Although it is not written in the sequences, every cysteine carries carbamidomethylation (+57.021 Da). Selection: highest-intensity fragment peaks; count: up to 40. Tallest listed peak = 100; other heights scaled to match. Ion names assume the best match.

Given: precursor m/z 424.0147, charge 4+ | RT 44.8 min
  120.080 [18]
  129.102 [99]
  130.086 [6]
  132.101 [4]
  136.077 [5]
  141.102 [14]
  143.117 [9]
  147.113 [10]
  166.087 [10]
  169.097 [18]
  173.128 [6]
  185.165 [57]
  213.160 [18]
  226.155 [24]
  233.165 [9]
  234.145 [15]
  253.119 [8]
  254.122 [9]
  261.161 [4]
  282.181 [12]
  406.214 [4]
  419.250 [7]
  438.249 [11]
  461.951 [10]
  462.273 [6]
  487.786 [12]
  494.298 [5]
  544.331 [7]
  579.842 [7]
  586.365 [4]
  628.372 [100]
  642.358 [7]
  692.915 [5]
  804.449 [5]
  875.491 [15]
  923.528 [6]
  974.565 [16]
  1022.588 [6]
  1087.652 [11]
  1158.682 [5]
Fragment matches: 147.113 (y(1) +K), 234.145 (y(2) +S), 804.449 (y(7)), 875.491 (y(8) +A), 438.249 (y(8)^2), 974.565 (y(9) +V), 487.786 (y(9)^2), 1087.652 (y(10) +L), 544.331 (y(10)^2), 1158.682 (y(11) +A), 579.842 (y(11)^2), 628.372 (y(12)^2 +P), 419.250 (y(12)^3), 461.951 (y(13)^3 +K), 494.298 (y(14)^3 +P), 213.160 (b(2) +VL), 129.102 (y(1)-18), 130.086 (y(1)-17), 185.165 (a(2)), 141.102 (PA-28 internal), 169.097 (PA internal), 226.155 (PK internal), 282.181 (PAL internal)
ID: VLPKPALVASRVEVSK (prob. 99%)
Elemental formula: C77H137N21O21 | Monoisotopic mass: 1692.0298 Da | Explained intensity: 80% | Protein match: Carbamoyl-phosphate synthase [ammonia], mitochondrial (CPS1, P31327) | Position in protein: 409-424 | Organism: Homo sapiens | Observed mass: 1692.030 Da | Stretches of unproven order: V1-L2, S10-V14

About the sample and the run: Organism(s): Homo sapiens. Tandem mass spectra were obtained by HCD.